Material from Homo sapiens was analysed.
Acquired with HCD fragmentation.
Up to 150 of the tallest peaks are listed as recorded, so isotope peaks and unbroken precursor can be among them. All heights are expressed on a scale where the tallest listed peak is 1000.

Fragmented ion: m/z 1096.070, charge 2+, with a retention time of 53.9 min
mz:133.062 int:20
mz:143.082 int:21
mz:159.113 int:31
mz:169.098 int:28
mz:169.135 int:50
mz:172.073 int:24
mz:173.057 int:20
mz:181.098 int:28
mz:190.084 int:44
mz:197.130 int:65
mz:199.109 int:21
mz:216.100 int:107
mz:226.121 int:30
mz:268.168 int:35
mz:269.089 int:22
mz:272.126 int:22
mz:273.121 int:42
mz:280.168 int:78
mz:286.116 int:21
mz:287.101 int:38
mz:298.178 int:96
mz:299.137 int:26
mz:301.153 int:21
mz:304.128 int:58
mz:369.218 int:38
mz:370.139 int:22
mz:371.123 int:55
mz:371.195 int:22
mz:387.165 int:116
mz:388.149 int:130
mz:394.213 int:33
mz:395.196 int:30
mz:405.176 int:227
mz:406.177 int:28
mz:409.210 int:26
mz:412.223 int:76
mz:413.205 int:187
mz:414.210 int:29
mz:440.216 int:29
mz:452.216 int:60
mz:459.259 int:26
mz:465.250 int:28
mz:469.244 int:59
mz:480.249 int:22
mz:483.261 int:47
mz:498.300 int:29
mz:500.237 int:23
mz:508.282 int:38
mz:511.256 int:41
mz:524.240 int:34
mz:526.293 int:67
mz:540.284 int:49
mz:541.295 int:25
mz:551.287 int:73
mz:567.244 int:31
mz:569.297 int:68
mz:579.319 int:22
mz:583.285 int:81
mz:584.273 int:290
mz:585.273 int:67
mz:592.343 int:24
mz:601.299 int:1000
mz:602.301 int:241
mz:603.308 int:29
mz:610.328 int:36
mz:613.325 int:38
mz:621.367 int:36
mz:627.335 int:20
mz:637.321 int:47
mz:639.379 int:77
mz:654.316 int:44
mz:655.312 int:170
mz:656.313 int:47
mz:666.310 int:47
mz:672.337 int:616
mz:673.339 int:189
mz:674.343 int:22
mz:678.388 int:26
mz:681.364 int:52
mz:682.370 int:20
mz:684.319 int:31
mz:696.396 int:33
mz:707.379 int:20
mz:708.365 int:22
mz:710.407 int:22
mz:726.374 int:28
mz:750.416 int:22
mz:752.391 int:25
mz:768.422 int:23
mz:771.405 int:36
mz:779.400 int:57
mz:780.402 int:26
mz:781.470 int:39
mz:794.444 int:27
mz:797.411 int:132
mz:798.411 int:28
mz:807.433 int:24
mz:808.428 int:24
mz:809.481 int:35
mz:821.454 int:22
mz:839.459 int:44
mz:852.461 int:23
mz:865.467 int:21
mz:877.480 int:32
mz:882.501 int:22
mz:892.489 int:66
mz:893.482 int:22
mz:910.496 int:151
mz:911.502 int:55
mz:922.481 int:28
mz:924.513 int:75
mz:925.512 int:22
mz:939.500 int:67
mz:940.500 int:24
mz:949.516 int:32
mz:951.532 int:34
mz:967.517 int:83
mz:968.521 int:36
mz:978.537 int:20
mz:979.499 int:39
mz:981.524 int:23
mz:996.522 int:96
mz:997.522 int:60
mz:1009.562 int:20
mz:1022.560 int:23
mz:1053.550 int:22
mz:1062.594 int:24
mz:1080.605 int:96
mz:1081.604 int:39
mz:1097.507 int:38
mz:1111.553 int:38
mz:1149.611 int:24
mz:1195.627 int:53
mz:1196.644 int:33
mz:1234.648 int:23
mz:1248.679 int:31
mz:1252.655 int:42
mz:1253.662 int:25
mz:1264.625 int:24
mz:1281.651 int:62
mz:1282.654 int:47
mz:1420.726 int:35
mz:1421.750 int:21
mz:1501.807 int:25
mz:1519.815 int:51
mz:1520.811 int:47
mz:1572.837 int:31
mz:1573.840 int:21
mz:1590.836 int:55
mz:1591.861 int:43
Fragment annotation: {"133.062": "y1 +N", "190.084": "y2 +G", "304.128": "y3 +N", "405.176": "y4 +T", "601.299": "y6 +PV", "672.337": "y7 +A", "771.405": "y8 +V", "939.500": "y10 +PA", "996.522": "y11 +G", "1111.553": "y12 +D", "1281.651": "y14 +GL", "143.082": "b2 +AA", "272.126": "b3 +E", "569.297": "b6 +PTV", "684.319": "b7 +D", "797.411": "b8 +L", "910.496": "b9 +L", "967.517": "b10 +G", "1080.605": "b11 +L", "1195.627": "b12 +D", "1252.655": "b13 +G", "1519.815": "b16 +PAV", "1590.836": "b17 +A", "172.073": "y2-H2O", "173.057": "y2-NH3", "286.116": "y3-H2O", "287.101": "y3-NH3", "387.165": "y4-H2O", "388.149": "y4-NH3", "583.285": "y6-H2O", "584.273": "y6-NH3", "655.312": "y7-NH3", "922.481": "y10-NH3", "979.499": "y11-NH3", "1264.625": "y14-NH3", "452.216": "b5-H2O", "551.287": "b6-H2O", "666.310": "b7-H2O", "779.400": "b8-H2O", "892.489": "b9-H2O", "949.516": "b10-H2O", "1062.594": "b11-H2O", "1234.648": "b13-H2O", "1501.807": "b16-H2O", "1572.837": "b17-H2O", "882.501": "a9", "169.098": "PA internal", "169.135": "PV-CO internal", "181.098": "PT-H2O internal", "197.130": "PV internal", "199.109": "PT internal", "216.100": "TN internal", "226.121": "GPA internal", "268.168": "PAV internal", "273.121": "TNG internal", "280.168": "PTV-H2O internal", "298.178": "PTV internal", "369.218": "APVT internal", "412.223": "PVTN internal", "413.205": "PTVD internal", "469.244": "PVTNG internal", "526.293": "PTVDL internal", "639.379": "PTVDLL internal", "406.177": "y4 iso1", "414.210": "PTVD internal iso1", "585.273": "y6-NH3 iso1", "602.301": "y6 iso1", "603.308": "y6 iso2", "656.313": "y7-NH3 iso1", "673.339": "y7 iso1", "674.343": "y7 iso2", "780.402": "b8-H2O iso1", "798.411": "b8 iso1", "911.502": "b9 iso1", "940.500": "y10 iso1", "968.521": "b10 iso1", "997.522": "y11 iso1", "1081.604": "b11 iso1", "1253.662": "b13 iso1", "1282.654": "y14 iso1", "1520.811": "b16 iso1", "1573.840": "b17-H2O iso1"}
Interpretation: AAEPTVDLLGLDGPAVAPVTNGN 99%
Modified residues: none
Formula: C95H155N25O34
Monoisotopic mass: 2190.1168 Da
From protein: Stromal membrane-associated protein 1 (SMAP1, Q8IYB5)
Protein's organism: Homo sapiens
Neutral mass: 2190.125 Da
Stretches of unproven order: P4-V6, P14-A15, P18-V19